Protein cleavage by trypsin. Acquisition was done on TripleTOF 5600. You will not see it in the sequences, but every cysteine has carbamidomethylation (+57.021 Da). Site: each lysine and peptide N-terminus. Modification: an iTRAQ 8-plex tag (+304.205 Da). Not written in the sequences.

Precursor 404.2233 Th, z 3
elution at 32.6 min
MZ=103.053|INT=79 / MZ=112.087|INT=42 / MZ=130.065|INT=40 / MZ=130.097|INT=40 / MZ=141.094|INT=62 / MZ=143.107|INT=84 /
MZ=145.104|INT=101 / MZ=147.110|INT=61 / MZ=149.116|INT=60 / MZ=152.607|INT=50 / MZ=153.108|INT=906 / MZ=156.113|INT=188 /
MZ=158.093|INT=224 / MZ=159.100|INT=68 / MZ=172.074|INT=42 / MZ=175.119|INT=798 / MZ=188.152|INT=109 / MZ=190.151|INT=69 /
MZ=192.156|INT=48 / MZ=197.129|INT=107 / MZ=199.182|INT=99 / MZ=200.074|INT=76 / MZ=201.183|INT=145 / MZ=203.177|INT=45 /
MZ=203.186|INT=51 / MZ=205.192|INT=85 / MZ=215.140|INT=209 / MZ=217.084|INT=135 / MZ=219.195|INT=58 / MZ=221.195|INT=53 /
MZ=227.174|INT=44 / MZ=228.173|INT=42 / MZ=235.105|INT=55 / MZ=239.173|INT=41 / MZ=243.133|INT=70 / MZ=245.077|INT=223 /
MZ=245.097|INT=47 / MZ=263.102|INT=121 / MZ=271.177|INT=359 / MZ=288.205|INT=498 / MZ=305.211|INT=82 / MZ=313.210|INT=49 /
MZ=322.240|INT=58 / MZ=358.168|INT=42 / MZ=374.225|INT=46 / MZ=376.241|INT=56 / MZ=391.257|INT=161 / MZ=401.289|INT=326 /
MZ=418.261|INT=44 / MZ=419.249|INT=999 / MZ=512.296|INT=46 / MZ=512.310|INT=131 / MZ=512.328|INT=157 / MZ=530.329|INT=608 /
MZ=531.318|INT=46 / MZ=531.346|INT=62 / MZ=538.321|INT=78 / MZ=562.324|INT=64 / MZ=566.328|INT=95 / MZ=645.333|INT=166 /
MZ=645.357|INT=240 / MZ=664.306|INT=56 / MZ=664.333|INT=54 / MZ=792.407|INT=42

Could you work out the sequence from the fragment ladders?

The precursor at m/z 404.2233 with charge 3+ has a neutral mass of 1209.648 Da.

The y-ion series, read from the C-terminus, with a start of 19.018 (water plus a proton):
y1 175.119: +156.101 = R
y2 288.205: +113.086 = L/I
y3 401.289: +113.084 = L/I
y4 530.329: +129.040 = E
y5 645.357: +115.028 = D
End of the y ladder to MH+: 565.30 = a gap (could be C(+57.02) + T, or F + N, or M(+15.99) + N, after taking off the terminal +304.21, in either order)

b series, read from the N-terminus, beginning at a proton (1.007):
b1 419.249: +418.242 = N with the terminal +304.21
b2 566.328: +147.079 = F

Record: peptide NFDEILR, matched; mass 1209.666 Da, calculated. The steps do not tell L from I, so the letters chosen there are not shown by the ladders.

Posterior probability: 99%
Peak labels:
175.119 → y1
288.205 → y2
401.289 → y3
530.329 → y4
645.357 → y5
419.249 → b1
566.328 → b2
158.093 → y1-NH3
271.177 → y2-NH3
512.328 → y4-H2O
664.333 → b3-NH3
391.257 → a1
538.321 → a2
199.182 → int IL-CO
215.140 → int EI-CO
217.084 → int DE-CO
227.174 → int IL
243.133 → int EI
245.077 → int DE
263.102 → int FD
112.087 → Imm-R-NH3
305.211 → cleaved tag